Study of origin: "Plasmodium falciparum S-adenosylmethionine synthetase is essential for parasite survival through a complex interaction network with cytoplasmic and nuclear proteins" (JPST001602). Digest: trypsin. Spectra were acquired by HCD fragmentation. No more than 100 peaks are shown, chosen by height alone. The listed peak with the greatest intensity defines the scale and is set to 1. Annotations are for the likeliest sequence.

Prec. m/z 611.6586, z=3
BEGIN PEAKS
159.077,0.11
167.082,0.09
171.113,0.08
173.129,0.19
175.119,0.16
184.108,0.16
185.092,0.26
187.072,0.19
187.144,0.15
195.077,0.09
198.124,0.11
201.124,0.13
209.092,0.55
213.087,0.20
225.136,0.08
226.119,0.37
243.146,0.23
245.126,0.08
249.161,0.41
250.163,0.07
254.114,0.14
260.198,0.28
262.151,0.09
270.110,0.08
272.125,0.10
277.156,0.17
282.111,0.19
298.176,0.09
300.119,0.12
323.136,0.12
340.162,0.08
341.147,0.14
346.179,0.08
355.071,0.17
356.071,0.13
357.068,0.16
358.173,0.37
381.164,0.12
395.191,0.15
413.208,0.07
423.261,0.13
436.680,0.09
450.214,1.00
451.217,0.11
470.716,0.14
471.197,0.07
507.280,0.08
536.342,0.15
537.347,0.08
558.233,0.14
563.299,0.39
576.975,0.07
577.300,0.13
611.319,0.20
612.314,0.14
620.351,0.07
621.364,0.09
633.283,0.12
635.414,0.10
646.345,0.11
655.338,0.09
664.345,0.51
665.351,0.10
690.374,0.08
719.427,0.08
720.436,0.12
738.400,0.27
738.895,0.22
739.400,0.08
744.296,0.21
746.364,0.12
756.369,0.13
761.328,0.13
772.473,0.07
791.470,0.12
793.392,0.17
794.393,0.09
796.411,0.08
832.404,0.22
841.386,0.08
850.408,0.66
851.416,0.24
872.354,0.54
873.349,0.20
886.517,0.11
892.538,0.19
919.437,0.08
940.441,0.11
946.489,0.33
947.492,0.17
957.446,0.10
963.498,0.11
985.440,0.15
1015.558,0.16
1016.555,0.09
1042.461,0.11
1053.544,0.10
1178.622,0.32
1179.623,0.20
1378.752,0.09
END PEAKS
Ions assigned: 260.20 -> y2 +LK, 423.26 -> y3 +Y, 536.34 -> y4 +L, 635.41 -> y5 +V, 772.47 -> y6 +H, 886.52 -> y7 +N, 1015.56 -> y8 +E, 1178.62 -> y9 +Y, 738.40 -> y12++ +PSI, 243.15 -> b2 +NK, 358.17 -> b3 +D, 655.34 -> b6 +PSI, 225.14 -> b2-H2O, 226.12 -> b2-NH3, 340.16 -> b3-H2O, 341.15 -> b3-NH3, 537.35 -> y4 iso1, 738.90 -> y12++ iso1, 739.40 -> y12++ iso2, 1016.56 -> y8 iso1, 1179.62 -> y9 iso1
Likeliest peptide: NKDPSIYENHVLYLK
ID confidence: confident
Molecular formula: C84H129N21O25
Theoretical neutral mass: 1831.9468 Da
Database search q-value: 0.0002